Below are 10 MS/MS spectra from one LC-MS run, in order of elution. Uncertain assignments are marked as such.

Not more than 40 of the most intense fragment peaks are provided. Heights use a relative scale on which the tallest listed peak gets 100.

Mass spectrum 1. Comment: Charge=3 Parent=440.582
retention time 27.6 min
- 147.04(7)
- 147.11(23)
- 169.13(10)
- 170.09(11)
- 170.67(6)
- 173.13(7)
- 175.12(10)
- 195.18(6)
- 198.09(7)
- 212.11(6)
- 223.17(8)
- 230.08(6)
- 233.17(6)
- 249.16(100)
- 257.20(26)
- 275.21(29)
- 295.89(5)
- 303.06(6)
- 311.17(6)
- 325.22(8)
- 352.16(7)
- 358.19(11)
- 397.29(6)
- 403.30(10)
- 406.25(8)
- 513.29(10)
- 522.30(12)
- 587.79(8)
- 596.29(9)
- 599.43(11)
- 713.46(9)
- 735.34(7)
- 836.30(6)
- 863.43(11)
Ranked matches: {"YLGGTDNPVKKK": "very likely, 90%"}
Bond coverage: 5 of 11 | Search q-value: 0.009 | Measured neutral mass: 1318.724 Da
Fragment assignments: y1 = 147.11; y2 = 275.21; y3 = 403.30; y5 = 599.43; y10²⁺ = 522.30; y2-H2O = 257.20; y10-H2O²⁺ = 513.29; a2 = 249.16; internal NP = 212.11; internal DN = 230.08; internal NPV = 311.17; internal PVK = 325.22

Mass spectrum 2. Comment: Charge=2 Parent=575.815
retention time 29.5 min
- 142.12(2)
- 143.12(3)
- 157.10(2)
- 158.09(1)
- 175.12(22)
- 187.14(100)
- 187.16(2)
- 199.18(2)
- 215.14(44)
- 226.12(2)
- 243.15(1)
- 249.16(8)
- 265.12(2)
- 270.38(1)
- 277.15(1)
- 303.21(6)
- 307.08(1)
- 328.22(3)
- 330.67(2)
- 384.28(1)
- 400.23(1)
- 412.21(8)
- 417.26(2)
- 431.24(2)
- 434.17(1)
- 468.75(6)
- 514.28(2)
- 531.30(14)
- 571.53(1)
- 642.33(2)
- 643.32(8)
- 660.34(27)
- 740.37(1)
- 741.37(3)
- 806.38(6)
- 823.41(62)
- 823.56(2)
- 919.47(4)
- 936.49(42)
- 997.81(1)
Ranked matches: {"TLLEDRTFR": "long shot, 35%", "something unlisted": "likely, 65%"}
Measured neutral mass: 1149.615 Da
Fragment assignments: y1 = 175.12; y6 = 823.41; y6²⁺ = 412.21; y7 = 936.49; y7²⁺ = 468.75; b2 = 215.14; b3 = 328.22; y1-NH3 = 158.09; y6-NH3 = 806.38; y7-NH3 = 919.47; a2 = 187.14

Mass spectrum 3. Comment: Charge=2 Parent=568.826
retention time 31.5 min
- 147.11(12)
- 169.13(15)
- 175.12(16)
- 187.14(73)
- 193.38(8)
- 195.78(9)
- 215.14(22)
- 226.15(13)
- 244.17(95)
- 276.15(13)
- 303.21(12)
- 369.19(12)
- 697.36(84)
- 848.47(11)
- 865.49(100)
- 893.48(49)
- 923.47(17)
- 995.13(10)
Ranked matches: {"RPDVTQPVPK": "very likely, 85%", "something unlisted": "long shot, 15%"}
Bond coverage: 4 of 9 | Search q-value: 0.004 | Measured neutral mass: 1135.637 Da
Fragment assignments: y1 = 147.11; y2 = 244.17; b3 = 369.19; b6 = 697.36; b8 = 893.48; y2-H2O = 226.15; y8-H2O = 865.49; b5-H2O²⁺ = 276.15

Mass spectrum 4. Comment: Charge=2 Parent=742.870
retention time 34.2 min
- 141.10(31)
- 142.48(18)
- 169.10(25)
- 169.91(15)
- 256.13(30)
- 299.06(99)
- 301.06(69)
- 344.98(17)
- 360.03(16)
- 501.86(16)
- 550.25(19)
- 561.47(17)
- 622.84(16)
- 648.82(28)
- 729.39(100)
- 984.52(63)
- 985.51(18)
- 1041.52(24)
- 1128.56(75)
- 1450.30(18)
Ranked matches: {"TSPASGPGTPTGTPTR": "very likely, 90%"}
Bond coverage: 5 of 15 | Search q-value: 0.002 | Measured neutral mass: 1483.725 Da
Fragment assignments: y7 = 729.39; y10 = 984.52; y11 = 1041.52; y12 = 1128.56; y14²⁺ = 648.82; internal PA-CO = 141.10; internal PA = 169.10; internal SPA = 256.13

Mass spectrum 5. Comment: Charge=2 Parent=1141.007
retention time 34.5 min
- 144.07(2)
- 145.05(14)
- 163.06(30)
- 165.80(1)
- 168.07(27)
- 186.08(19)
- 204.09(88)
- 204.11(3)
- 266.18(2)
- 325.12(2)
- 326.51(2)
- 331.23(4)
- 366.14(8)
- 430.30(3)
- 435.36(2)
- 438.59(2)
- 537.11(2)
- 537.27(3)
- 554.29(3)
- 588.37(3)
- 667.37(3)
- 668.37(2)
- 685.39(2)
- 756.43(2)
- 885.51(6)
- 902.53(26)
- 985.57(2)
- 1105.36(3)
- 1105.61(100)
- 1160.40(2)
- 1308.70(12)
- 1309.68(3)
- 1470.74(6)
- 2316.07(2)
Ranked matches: none found
Measured neutral mass: 2279.999 Da

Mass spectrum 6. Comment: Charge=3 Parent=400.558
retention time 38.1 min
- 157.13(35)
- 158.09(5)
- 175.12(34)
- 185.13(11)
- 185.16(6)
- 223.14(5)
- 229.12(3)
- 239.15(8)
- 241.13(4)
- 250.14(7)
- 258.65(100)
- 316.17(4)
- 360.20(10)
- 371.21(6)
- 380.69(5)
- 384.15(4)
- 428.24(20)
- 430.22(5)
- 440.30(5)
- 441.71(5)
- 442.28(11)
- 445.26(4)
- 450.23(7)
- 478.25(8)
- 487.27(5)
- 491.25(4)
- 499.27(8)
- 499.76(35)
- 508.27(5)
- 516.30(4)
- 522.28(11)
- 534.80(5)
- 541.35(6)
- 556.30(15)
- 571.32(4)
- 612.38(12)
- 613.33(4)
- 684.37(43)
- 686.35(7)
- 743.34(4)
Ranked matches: {"RVSVASDPGRR": "toss-up, 45%", "something unlisted": "toss-up, 55%"}
Measured neutral mass: 1198.652 Da
Fragment assignments: y1 = 175.12; y10²⁺ = 522.28; b4 = 442.28; y1-NH3 = 158.09; y3-NH3 = 371.21; b2-NH3 = 239.15

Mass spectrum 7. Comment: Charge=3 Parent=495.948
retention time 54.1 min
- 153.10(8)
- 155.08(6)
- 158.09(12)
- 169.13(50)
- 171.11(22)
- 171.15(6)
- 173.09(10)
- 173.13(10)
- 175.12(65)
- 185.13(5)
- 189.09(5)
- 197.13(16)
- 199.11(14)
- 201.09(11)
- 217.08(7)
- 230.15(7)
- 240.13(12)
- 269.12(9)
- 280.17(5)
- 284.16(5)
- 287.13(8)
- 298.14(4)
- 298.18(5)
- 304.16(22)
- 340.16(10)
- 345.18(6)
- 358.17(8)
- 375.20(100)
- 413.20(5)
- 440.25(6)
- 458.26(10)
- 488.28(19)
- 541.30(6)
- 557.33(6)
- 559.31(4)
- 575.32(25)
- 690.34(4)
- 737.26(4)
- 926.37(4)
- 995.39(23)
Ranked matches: {"VVIEDGTGEAVLKR": "long shot, 35%", "something unlisted": "likely, 65%"}
Measured neutral mass: 1484.822 Da
Fragment assignments: y1 = 175.12; y1-NH3 = 158.09; a2 = 171.15

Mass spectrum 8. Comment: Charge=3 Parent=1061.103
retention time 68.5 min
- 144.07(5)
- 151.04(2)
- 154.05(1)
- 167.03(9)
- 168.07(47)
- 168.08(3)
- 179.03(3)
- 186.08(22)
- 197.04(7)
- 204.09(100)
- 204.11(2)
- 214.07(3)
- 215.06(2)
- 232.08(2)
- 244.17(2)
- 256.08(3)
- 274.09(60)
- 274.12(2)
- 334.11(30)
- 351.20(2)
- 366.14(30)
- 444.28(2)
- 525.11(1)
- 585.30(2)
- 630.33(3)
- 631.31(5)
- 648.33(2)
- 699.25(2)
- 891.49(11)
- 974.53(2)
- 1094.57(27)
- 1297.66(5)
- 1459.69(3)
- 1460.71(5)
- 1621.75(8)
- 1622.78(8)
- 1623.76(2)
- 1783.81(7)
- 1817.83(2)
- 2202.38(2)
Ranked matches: unidentified
Measured neutral mass: 3180.287 Da

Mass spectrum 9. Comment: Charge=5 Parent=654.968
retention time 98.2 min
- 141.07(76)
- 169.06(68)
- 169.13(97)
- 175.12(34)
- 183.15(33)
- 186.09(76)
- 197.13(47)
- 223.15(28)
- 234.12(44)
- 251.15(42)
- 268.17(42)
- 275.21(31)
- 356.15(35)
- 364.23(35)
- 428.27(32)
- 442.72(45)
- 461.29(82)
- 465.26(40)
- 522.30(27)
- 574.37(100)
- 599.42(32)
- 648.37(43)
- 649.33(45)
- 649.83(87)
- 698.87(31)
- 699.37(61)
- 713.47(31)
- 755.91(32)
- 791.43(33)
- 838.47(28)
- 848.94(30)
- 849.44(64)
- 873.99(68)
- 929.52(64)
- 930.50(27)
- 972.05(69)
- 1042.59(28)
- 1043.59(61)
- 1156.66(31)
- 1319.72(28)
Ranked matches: no peptide assigned
Measured neutral mass: 3269.804 Da

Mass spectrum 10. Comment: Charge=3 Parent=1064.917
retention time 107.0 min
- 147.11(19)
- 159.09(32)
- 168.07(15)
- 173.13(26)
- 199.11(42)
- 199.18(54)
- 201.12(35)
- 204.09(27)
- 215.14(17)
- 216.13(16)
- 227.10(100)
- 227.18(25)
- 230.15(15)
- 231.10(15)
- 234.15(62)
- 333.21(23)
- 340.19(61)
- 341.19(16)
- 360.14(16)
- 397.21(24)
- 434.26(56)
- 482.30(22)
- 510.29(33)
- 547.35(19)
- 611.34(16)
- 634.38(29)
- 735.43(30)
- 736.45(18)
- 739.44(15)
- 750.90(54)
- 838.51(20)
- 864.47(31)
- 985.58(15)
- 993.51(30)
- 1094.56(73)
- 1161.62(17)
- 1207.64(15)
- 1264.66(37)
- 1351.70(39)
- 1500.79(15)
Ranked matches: no confident match
Measured neutral mass: 3191.729 Da

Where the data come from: The sample originates from Equus caballus. The study examines systemic proteome changes in early equine pregnancy by comparing blood plasma from pregnant and non-pregnant Thoroughbred mares at day 14 after ovulation. Plasma results were aligned with proteomes of uterine fluid (histotroph) and conceptus yolk sac fluid from 14-day pregnant mares. Protein digestion was performed with trypsin. The experiment used HCD for fragmentation.